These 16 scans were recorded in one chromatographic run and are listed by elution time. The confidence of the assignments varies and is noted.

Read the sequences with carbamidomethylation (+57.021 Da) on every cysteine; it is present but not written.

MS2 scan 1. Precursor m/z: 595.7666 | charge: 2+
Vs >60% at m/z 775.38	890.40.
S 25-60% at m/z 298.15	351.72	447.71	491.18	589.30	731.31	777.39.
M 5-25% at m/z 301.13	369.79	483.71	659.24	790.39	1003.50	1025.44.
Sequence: YHDWGATNAR
Estimated probability: 0.90
Runners-up: n/a
Monoisotopic mass: 1189.5265 Da
Explained intensity: 45%
Bond coverage: 3 of 9
Annotation:
- y8, 890.40
- y7, 775.38
- y6, 589.30
- b2, 301.13

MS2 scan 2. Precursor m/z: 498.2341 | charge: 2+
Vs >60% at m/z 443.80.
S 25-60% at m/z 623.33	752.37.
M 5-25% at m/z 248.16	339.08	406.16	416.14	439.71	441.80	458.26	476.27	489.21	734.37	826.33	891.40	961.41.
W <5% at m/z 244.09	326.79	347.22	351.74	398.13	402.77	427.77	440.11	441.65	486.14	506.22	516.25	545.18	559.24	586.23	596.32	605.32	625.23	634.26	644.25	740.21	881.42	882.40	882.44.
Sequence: NEEFEVTK
Estimated probability: 0.99
Runners-up: n/a
Monoisotopic mass: 994.4607 Da
Explained intensity: 41%
Bond coverage: 6 of 7
Annotation:
- y6, 752.37
- y5, 623.33
- y4, 476.27
- y6-H2O, 734.37
- internal EEF, 406.16
- y2, 248.16
- y4-H2O, 458.26
- y7, 881.42
- b2, 244.09
- y3, 347.22
- y5-H2O, 605.32

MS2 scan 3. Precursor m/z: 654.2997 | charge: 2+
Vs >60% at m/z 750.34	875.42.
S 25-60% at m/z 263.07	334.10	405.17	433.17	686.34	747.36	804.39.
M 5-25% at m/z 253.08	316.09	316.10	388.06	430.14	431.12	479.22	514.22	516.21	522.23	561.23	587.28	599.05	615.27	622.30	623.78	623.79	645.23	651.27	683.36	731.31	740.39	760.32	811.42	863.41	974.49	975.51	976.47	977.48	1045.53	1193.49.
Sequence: DM(ox)AVAGPEM(ox)QVK
Estimated probability: 0.90
Runners-up: n/a
Monoisotopic mass: 1306.5897 Da
Explained intensity: 56%
Bond coverage: 5 of 11
Annotation:
- y8, 875.42
- b4, 433.17
- y7, 804.39
- b2, 263.07
- b3, 334.10
- y6, 747.36
- a4, 405.17
- y7-CH4SO, 740.39
- b3-H2O, 316.09
- y9, 974.49
- y10, 1045.53
- b6, 561.23
- y8-CH4SO, 811.42
- precursor-CH4SO^2, 622.30

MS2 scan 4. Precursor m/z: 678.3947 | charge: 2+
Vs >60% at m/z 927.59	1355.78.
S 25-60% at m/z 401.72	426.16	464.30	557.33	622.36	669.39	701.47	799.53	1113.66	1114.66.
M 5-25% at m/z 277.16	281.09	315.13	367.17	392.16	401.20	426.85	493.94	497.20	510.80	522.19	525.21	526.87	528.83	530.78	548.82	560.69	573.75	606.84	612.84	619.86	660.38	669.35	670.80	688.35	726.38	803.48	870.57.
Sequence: IEGEGAVLQAKLK
Estimated probability: 0.90
Runners-up: n/a
Monoisotopic mass: 1354.7820 Da
Explained intensity: 45%
Bond coverage: 5 of 12
Annotation:
- precursor, 1355.78
- y9, 927.59
- y7, 799.53
- y11 iso1, 1114.66
- y11^2, 557.33
- y11, 1113.66
- y9^2, 464.30
- precursor-H2O^2, 669.39
- y12-H2O^2, 612.84
- y10^2, 528.83
- y11-NH3^2, 548.82
- y8, 870.57
- internal GEGA, 315.13

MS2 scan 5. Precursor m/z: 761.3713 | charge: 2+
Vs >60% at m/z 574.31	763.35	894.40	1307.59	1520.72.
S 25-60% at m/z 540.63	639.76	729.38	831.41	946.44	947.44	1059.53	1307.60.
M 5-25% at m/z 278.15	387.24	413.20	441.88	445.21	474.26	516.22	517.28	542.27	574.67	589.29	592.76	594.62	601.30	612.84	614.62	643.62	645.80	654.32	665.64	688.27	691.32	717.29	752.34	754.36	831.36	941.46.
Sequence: TITM(ox)LDEQGEQLK
Estimated probability: 0.90
Runners-up: n/a
Monoisotopic mass: 1520.7392 Da
Explained intensity: 28%
Bond coverage: 5 of 12
Annotation:
- y5, 574.31
- y7, 831.41
- y8 iso1, 947.44
- y8, 946.44
- y9, 1059.53
- y11, 1307.60
- y11-NH3^2, 645.80
- b6, 691.32
- b4-H2O, 445.21

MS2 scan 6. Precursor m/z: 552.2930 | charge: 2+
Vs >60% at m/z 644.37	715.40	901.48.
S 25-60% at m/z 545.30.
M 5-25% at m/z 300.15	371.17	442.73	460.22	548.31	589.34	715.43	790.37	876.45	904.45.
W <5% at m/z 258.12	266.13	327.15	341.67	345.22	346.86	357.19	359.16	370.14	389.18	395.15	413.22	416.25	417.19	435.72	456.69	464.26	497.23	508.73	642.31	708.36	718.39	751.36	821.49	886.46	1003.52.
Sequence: TTWAVEAVAR
Estimated probability: 0.90
Runners-up: n/a
Monoisotopic mass: 1102.5771 Da
Explained intensity: 71%
Bond coverage: 6 of 9
Annotation:
- y7, 715.40
- y6, 644.37
- y8, 901.48
- y5, 545.30
- b3-H2O, 371.17
- b4, 460.22
- y8-NH3^2, 442.73
- internal AVE, 300.15
- y3, 345.22
- y4, 416.25
- b3, 389.18

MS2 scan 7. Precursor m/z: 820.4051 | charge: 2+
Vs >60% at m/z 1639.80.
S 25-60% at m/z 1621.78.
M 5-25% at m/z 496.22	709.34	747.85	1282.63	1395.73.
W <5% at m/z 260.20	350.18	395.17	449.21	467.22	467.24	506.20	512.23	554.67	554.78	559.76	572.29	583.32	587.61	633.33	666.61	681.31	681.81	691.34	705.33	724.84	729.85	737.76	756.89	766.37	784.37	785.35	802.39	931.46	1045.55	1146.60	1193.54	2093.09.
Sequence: EDLHTLFSNHGEIK
Estimated probability: 0.90
Runners-up: n/a
Monoisotopic mass: 1638.8002 Da
Explained intensity: 55%
Bond coverage: 5 of 13
Annotation:
- precursor, 1639.80
- y11, 1282.63
- y12, 1395.73
- b6, 709.34
- y8, 931.46
- y2, 260.20
- b6-H2O, 691.34
- b12-H2O^2, 681.81
- y5, 583.32
- y7-H2O, 766.37

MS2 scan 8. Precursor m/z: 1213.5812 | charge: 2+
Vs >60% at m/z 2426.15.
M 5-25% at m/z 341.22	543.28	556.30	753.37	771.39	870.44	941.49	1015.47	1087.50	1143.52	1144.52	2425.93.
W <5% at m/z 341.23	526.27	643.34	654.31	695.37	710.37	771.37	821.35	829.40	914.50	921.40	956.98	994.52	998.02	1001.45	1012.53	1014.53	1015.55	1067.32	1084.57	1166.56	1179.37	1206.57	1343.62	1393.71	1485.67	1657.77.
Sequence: EVAEAATVVAAAEAGAGEDASSQPPK
Estimated probability: 0.90
Runners-up: n/a
Monoisotopic mass: 2425.1609 Da
Explained intensity: 69%
Bond coverage: 11 of 25
Annotation:
- precursor, 2426.15
- y3, 341.22
- b10, 941.49
- b9, 870.44
- y10, 1015.47
- y12 iso1, 1144.52
- y12, 1143.52
- b8-H2O, 753.37
- y5, 556.30
- b8, 771.39
- b11-H2O, 994.52
- y8, 829.40
- y16, 1485.67
- y14, 1343.62
- b7-H2O, 654.31
- b11, 1012.53
- y6, 643.34
- b16-H2O, 1393.71

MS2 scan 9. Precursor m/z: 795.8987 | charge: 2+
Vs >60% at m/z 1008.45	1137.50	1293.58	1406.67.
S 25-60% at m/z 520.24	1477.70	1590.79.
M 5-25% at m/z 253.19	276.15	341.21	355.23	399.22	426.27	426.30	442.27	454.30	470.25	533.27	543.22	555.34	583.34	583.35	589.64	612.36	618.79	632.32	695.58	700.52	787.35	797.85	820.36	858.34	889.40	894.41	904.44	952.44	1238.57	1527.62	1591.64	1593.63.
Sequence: LAIGVEGGFDLNEEK
Estimated probability: 0.99
Runners-up: n/a
Monoisotopic mass: 1589.7937 Da
Explained intensity: 69%
Bond coverage: 9 of 14
Annotation:
- y9, 1008.45
- y13, 1406.67
- y10, 1137.50
- y12, 1293.58
- precursor, 1590.79
- y14, 1477.70
- y5, 632.32
- internal AIGV, 341.21
- a5, 426.30
- b6, 583.34
- b5, 454.30
- a6, 555.34
- y2, 276.15
- b4, 355.23
- y7, 894.41
- internal IGVE, 399.22
- y11^2, 618.79

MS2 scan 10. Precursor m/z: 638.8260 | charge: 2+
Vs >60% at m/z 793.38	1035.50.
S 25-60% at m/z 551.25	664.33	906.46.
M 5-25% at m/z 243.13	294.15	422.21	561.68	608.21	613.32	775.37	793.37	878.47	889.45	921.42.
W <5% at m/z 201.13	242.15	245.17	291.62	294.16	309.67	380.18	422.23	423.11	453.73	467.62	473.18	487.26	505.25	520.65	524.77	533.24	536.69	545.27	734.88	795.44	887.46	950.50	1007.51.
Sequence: LQELEEEMKK
Estimated probability: 0.90
Runners-up: n/a
Monoisotopic mass: 1275.6381 Da
Explained intensity: 60%
Bond coverage: 4 of 9
Annotation:
- y6, 793.38
- y8, 1035.50
- y7, 906.46
- y5, 664.33
- y6-H2O, 775.37
- b5, 613.32
- b2, 242.15
- y7^2, 453.73

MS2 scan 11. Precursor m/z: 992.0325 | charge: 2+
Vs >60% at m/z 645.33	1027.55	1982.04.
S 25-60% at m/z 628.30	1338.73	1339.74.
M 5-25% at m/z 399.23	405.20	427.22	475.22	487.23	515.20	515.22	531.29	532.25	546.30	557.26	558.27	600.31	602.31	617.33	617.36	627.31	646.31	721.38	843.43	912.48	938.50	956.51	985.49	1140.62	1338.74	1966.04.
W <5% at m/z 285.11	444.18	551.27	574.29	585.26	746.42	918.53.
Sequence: FAAANGIPTIPGQQLVTER
Estimated probability: 0.90
Runners-up: n/a
Monoisotopic mass: 1982.0585 Da
Explained intensity: 57%
Bond coverage: 7 of 18
Annotation:
- y9, 1027.55
- b7, 645.33
- b7-NH3, 628.30
- a7, 617.33
- b10, 956.51
- b10-H2O, 938.50
- b6-NH3, 515.22
- b6, 532.25
- y12, 1338.74
- b7-H2O, 627.31
- b9, 843.43
- y5, 617.36
- y3, 405.20
- b5, 475.22
- y10, 1140.62
- y8-H2O, 912.48
- y14-NH3^2, 746.42

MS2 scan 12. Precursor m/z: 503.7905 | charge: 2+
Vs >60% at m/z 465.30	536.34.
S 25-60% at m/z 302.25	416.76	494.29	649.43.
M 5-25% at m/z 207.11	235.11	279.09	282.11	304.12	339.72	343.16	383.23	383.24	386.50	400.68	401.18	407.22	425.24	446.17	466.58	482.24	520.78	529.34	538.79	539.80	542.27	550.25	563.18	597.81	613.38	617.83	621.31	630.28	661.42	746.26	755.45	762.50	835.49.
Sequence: EDIILLYK
Estimated probability: 0.90
Runners-up: n/a
Monoisotopic mass: 1005.5746 Da
Explained intensity: 20%
Bond coverage: 2 of 7
Annotation:
- y4, 536.34
- y5, 649.43

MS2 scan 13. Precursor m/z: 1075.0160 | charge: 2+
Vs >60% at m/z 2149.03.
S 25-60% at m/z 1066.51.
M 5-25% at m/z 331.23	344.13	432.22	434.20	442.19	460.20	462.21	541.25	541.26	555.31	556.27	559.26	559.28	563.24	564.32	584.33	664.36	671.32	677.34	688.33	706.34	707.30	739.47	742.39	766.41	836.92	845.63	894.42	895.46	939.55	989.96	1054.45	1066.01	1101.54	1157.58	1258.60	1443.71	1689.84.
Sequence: DGSTVVFGQTGSTFTFADLAK
Estimated probability: 0.90
Runners-up: n/a
Monoisotopic mass: 2148.0375 Da
Explained intensity: 67%
Bond coverage: 7 of 20
Annotation:
- precursor, 2149.03
- precursor-NH3^2, 1066.51
- b7-H2O, 688.33
- b6-H2O, 541.26
- y14, 1443.71
- b7, 706.34
- b5-H2O, 442.19
- y16, 1689.84
- y8-NH3, 895.46
- y11, 1157.58
- y6, 664.36
- y12, 1258.60
- y3, 331.23
- b6, 559.28
- y16-NH3^2, 836.92
- internal FGQT, 434.20
- precursor-H2O^2, 1066.01
- b5, 460.20

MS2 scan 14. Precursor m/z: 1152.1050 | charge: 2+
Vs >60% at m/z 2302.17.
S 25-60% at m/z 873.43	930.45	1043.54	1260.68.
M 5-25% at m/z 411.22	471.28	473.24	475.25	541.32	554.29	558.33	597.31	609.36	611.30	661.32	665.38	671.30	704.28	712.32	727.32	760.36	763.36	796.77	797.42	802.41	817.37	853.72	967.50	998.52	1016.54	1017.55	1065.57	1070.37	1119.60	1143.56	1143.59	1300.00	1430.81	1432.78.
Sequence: LIDMLSEAGLPVVEATSFVSPK
Estimated probability: 0.60
Runners-up: n/a
Annotation:
- y12, 1260.68
- b9, 930.45
- b8, 873.43
- b10, 1043.54
- b4, 473.24
- y14, 1430.81
- precursor-NH3^2, 1143.59
- b7, 802.41

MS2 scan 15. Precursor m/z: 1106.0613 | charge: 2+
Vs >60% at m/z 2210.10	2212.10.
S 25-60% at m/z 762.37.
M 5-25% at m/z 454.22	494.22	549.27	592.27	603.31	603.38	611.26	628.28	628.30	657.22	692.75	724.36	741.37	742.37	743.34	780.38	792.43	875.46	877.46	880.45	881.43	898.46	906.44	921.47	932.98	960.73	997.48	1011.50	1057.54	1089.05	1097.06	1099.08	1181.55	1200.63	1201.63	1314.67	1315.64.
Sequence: NDVLDALGVNPDLLPEDFVR
Estimated probability: 0.90
Runners-up: n/a
Monoisotopic mass: 2210.1219 Da
Explained intensity: 35%
Bond coverage: 6 of 19
Annotation:
- y6, 762.37
- y11, 1314.67
- y10 iso1, 1201.63
- y10, 1200.63
- b6, 628.30
- y7, 875.46
- b8-H2O, 780.38
- b10, 1011.50
- b7, 741.37
- y14^2, 792.43
- y17-H2O^2, 932.98
- b6-NH3, 611.26
- b7-NH3, 724.36
- precursor-H2O^2, 1097.06
- b9-NH3, 880.45

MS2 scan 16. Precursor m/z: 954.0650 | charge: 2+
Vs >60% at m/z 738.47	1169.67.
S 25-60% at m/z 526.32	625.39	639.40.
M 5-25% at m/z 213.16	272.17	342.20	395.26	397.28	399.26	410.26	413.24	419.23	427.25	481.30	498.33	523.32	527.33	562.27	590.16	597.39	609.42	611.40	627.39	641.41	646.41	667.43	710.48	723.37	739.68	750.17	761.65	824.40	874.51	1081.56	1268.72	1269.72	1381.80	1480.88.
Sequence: LALEVIVPAQLDILFPR
Estimated probability: 0.90
Runners-up: n/a
Monoisotopic mass: 1906.1292 Da
Explained intensity: 65%
Bond coverage: 6 of 16
Annotation:
- y10, 1169.67
- b7, 738.47
- b5, 526.32
- b6, 639.40
- b4, 427.25
- y11 iso1, 1269.72
- y11, 1268.72
- y12, 1381.80
- internal LEV, 342.20
- y3, 419.23
- y13, 1480.88
- a5, 498.33
- a4, 399.26
- a7, 710.48
- y2, 272.17

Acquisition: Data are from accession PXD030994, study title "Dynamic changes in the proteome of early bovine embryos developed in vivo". Biological source: Bos taurus. Protein cleavage by trypsin. Measured on timsTOF Pro.